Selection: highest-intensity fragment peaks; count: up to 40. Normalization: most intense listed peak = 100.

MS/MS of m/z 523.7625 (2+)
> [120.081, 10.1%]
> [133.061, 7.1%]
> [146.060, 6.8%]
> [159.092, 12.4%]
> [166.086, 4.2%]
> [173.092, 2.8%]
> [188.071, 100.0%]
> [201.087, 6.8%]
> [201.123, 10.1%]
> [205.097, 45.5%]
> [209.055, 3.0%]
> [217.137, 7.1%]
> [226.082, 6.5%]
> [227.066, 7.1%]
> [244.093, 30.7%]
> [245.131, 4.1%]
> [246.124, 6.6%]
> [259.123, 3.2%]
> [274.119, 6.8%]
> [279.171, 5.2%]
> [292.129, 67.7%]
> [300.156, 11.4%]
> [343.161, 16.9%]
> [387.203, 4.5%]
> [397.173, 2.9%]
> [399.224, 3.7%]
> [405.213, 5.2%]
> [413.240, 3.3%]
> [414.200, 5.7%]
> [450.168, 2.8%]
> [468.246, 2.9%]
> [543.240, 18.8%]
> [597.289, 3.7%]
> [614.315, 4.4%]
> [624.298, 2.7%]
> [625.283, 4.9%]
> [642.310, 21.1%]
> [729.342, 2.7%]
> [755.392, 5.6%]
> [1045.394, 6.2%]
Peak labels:
- y(1)+ +W, 205.097
- y(2)+ +S, 292.129
- y(3)+ +L, 405.213
- b(2)+ +DQ, 244.093
- b(3)+ +V, 343.161
- b(4)+ +A, 414.200
- b(5)+ +E, 543.240
- b(6)+ +V, 642.310
- b(7)+ +L, 755.392
- y(2)-H2O+, 274.119
- y(3)-H2O+, 387.203
- b(2)-H2O+, 226.082
- b(2)-NH3+, 227.066
- b(4)-NH3+, 397.173
- b(6)-H2O+, 624.298
- b(6)-NH3+, 625.283
- a(6)+, 614.315
- int. AE-CO, 173.092
- int. AE, 201.087
- int. LS, 201.123
- int. VAE, 300.156
- int. VAEV, 399.224
- int. AEVL, 413.240
- immonium W, 159.092
Leading candidate: DQVAEVLSW 99%
Formula: C47H71N11O16
Calculated monoisotopic mass: 1045.5080 Da
Error: +2.3 ppm
Bond coverage: 7 of 8
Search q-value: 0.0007
Neutral mass: 1045.510 Da

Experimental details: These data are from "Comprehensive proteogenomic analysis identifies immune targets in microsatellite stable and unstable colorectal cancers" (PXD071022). The material is from Homo sapiens. Conditions of this sample: material: primary tumor tissue (large intestine); clinical group: colorectal adenocarcinoma; extract: HLA class I peptides (W6/32 immunoprecipitation). No protease was added before measurement. Recorded on Orbitrap Ascend.